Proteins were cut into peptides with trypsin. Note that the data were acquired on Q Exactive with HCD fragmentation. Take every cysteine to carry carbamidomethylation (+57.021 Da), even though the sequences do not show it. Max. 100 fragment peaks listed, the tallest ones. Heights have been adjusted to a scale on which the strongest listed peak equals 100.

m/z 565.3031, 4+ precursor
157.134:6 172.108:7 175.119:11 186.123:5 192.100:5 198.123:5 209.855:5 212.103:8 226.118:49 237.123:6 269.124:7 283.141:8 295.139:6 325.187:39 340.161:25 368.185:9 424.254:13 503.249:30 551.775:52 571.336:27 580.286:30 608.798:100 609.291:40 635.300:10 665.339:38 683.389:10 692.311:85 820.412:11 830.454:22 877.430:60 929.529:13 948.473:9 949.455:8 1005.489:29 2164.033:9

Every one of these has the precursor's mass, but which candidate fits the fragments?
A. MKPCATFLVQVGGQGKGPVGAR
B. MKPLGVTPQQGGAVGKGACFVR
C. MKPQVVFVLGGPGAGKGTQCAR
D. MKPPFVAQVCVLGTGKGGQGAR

C.

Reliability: near certain, 99%
Assignments:
- 175.119: y1
- 186.123: int GK
- 198.123: int PQ-CO
- 212.103: int GGP
- 226.118: int PQ
- 269.124: int GGPG
- 283.141: int GPGA
- 325.187: int PQV
- 368.185: y11^3
- 424.254: int PQVV
- 503.249: y10^2
- 551.775: y11^2
- 580.286: y12^2
- 608.798: y13^2
- 635.300: y5
- 665.339: y14^2
- 683.389: b6
- 692.311: y6
- 820.412: y7
- 830.454: b7
- 877.430: y8
- 929.529: b8
- 948.473: y9
- 1005.489: y10